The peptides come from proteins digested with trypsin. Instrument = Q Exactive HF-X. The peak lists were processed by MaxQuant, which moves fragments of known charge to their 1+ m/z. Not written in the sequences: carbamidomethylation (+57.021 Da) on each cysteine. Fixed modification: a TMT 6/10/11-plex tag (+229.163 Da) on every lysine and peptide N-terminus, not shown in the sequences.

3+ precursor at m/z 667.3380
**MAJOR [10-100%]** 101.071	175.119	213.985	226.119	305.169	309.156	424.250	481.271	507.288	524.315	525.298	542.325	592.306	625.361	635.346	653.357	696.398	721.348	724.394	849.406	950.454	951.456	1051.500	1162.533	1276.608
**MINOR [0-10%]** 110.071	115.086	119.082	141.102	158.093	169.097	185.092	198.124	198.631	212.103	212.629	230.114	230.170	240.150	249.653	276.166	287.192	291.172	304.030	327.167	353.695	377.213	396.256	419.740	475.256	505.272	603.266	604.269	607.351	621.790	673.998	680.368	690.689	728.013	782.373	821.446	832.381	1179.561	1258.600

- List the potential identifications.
  GHTQAPQTTQESQTTR
Conf.: 99%

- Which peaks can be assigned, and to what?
  175.12 = y1, 276.17 = y2, 377.21 = y3, 505.27 = y4, 592.31 = y5, 721.35 = y6, 849.41 = y7, 950.45 = y8, 1051.50 = y9, 1179.56 = y10, 1276.61 = y11, 287.19 = b1, 424.25 = b2, 212.63 = b2^2+, 525.30 = b3, 653.36 = b4, 724.39 = b5, 821.45 = b6, 475.26 = b7^2+, 158.09 = y1-17, 832.38 = y7-17, 1162.53 = y10-17, 1258.60 = y11-18, 507.29 = b3-18, 635.35 = b4-18, 353.70 = b5-18^2+, 396.26 = a2, 625.36 = a4, 696.40 = a5, 141.10 = internal AP-28, 169.10 = internal AP, 198.12 = internal PQ-28, 212.10 = internal TQ-18, 226.12 = internal PQ, 230.11 = internal TQ, 309.16 = internal PQT-18, 327.17 = internal PQT, 101.07 = immonium Q, 110.07 = immonium H, 230.17 = cleaved tag, 951.46 = y8 isotope

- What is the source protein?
  Mucin-4 (MUC4, Q99102), residues 638 to 653.

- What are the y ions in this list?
  y1, y2, y3, y4, y5, y6, y7, y8, y9, y10 and y11.

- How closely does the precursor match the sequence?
  The theoretical value, m/z 667.3380, yields a relative error of 0.0 ppm.

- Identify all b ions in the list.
  b1, b2, b3, b4, b5, b6 and b7.